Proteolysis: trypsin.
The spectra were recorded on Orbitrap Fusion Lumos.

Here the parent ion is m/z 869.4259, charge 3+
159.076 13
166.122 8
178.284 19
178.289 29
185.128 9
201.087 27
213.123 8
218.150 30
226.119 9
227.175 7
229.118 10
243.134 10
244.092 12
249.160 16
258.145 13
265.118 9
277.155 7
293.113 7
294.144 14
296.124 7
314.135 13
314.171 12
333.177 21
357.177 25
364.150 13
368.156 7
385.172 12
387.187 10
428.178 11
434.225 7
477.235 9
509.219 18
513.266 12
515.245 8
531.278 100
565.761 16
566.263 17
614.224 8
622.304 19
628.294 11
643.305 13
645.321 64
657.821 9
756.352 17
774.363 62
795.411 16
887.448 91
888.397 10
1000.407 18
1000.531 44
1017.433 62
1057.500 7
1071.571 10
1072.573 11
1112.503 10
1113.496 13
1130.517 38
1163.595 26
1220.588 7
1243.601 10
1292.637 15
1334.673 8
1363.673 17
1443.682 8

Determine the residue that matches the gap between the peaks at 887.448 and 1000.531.
Spacing 113.083 -> leucine or isoleucine (L/I), residue mass 113.084.

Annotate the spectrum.
159.076 b2, 185.128 internal LA, 201.087 internal AE, 218.150 y2, 227.175 internal LL, 229.118 internal VE, 243.134 internal EL, 244.092 internal NE, 249.160 internal YL-CO, 258.145 b3, 265.118 internal EY-CO, 277.155 internal YL, 293.113 internal EY, 296.124 internal PTD-H2O, 314.135 internal PTD, 314.171 internal LAE, 333.177 y3, 357.177 internal VEQ, 364.150 internal AEY, 385.172 internal PTDA, 387.187 b4, 428.178 internal NPTD, 434.225 y4, 477.235 internal LAEY, 513.266 y5-H2O, 515.245 b5, 531.278 y5, 628.294 y6-NH3, 643.305 b6, 645.321 y6, 756.352 y7-H2O, 774.363 y7, 887.448 y8, 888.397 b8, 1000.407 b9-NH3, 1000.531 y9, 1017.433 b9, 1112.503 b10-H2O, 1113.496 b10-NH3, 1130.517 b10, 1163.595 y10, 1243.601 b11, 1292.637 y11, 1363.673 y12, 1443.682 b13

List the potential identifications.
* SAVEQQMNELLAEYLLENPTDAK - high

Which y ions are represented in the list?
y2, y3, y4, y5, y6, y7, y8, y9, y10, y11 and y12.

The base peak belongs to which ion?
What appears at m/z 531.278 is y5, namely the last 5 residues (PTDAK), charge 1+.

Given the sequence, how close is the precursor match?
The theoretical m/z is 869.4267, which gives an error of -0.9 ppm.

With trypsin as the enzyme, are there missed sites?
None present.